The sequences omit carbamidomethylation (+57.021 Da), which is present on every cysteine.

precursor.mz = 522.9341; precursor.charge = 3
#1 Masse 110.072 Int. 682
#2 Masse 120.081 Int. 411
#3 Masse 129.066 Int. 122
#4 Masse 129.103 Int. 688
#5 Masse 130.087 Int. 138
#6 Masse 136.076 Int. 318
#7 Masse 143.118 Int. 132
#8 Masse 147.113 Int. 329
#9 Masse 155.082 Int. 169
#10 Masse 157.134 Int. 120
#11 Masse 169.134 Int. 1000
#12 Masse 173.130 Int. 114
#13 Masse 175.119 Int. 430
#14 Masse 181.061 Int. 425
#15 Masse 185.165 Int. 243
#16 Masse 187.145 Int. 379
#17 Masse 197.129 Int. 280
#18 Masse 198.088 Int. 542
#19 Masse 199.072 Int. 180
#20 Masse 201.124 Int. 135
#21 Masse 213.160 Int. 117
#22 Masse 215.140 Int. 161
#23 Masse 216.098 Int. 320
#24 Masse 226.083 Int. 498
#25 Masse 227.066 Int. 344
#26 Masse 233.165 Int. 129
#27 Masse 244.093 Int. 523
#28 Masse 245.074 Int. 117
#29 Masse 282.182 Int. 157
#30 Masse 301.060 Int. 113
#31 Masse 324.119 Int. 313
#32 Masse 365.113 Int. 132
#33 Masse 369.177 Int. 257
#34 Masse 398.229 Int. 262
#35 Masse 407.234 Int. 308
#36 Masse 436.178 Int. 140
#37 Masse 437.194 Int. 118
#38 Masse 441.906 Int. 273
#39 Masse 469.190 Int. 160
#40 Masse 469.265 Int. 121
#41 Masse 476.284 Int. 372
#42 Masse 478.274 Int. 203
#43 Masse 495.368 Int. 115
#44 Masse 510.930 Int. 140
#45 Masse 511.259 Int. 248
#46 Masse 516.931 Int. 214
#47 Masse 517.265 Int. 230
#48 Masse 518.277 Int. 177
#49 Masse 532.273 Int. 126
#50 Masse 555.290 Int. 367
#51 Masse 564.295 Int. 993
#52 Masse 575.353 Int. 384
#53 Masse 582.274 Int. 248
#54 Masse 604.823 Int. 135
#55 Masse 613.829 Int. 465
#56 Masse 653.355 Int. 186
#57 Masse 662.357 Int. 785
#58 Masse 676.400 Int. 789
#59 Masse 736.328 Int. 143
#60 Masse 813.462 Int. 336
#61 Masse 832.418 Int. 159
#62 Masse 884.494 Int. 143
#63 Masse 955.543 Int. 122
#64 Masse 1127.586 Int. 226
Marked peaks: y1 +R 175.12, y4 +TIS 476.28, y5 +V 575.35, y6 +T 676.40, y7 +H 813.46, y7(2+) 407.23, y8 +A 884.49, y9 +A 955.54, y9(2+) 478.27, y11 +GD 1127.59, y11(2+) 564.30, y12(2+) +V 613.83, y13(2+) +P 662.36, y13(3+) 441.91, b2 +QD 244.09, y7-H2O(2+) 398.23, y9-H2O(2+) 469.27, y11-H2O(2+) 555.29, y12-H2O(2+) 604.82, y13-H2O(2+) 653.36, b2-H2O 226.08, b2-NH3 227.07, b3-NH3 324.12, b8-H2O 736.33, b9-H2O(2+) 437.19, a2 216.10, precursor-H2O(3+) 516.93, precursor-NH3(3+) 517.27, internal-PV-CO 169.13, internal-TV-CO 173.13, internal-TI-CO 187.15, internal-PV 197.13, internal-TV 201.12, internal-TI 215.14, internal-DPVG 369.18, imm. H 110.07
Proposed peptide: QDPVGDAAHTVTISR (prob. 99%)
Modified residues: none
Calculated mass: 1565.7798 Da
Precursor mass error: +0.4 ppm
Matched intensity: 67%
Precursor neutral mass: 1565.780 Da

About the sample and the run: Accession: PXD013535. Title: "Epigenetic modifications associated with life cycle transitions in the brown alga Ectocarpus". The sample derives from Ectocarpus siliculosus. Recorded for this sample: strain: Ec32; material: histones from isolated nuclei; extract: acid-extracted histones, SDS-PAGE gel band, protease digest. Digestion: trypsin. Spectra were recorded on Q Exactive HF-X using HCD fragmentation.